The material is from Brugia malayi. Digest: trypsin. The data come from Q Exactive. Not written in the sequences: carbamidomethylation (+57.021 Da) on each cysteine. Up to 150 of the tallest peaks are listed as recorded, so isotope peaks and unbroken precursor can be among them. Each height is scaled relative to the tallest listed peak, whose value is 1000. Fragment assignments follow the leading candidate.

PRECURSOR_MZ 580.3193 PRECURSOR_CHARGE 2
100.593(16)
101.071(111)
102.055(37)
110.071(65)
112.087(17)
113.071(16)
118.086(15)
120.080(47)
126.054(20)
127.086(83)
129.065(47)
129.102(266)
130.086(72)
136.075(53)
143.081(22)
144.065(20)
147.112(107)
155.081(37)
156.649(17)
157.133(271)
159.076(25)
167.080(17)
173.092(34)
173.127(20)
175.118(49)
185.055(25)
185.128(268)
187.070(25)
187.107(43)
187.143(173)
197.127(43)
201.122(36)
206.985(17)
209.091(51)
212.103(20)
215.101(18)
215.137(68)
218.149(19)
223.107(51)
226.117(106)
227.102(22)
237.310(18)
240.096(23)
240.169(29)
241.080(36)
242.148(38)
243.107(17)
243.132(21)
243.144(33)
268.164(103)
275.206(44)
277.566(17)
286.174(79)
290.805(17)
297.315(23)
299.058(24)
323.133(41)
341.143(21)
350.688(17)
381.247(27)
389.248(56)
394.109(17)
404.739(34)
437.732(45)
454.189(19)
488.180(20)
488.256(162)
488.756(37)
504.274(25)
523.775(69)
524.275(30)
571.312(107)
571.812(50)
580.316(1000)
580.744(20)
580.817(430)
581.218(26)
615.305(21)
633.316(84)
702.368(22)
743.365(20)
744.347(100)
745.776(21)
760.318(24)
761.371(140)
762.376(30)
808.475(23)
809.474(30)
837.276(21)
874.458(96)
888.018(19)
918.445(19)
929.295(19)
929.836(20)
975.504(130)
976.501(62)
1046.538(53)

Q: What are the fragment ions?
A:
147.112	y1
275.206	y2
389.248	y3
504.274	y4
633.316	y5
761.371	y6
874.458	y7
437.732	y7++
975.504	y8
488.256	y8++
1046.538	y9
523.775	y9++
185.128	b2
286.174	b3
129.102	y1-H2O
130.086	y1-NH3
615.305	y5-H2O
743.365	y6-H2O
744.347	y6-NH3
268.164	b3-H2O
381.247	b4-H2O
157.133	a2
571.312	p-H2O++
580.316	p++
155.081	int(AT-H2O)
173.092	int(AT)
187.143	int(TL-CO)
197.127	int(TL-H2O)
215.137	int(TL)
242.148	int(LQ)
243.144	int(NK)
101.071	immonium Q
102.055	immonium E
488.756	y8++ 13C
524.275	y9++ 13C
571.812	p-H2O++ 13C
580.817	p++ 13C
762.376	y6 13C
976.501	y8 13C

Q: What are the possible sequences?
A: IATLQEDNKK
Confidence: 0.99

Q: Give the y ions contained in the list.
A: y1, y2, y3, y4, y5, y6, y7, y8 and y9.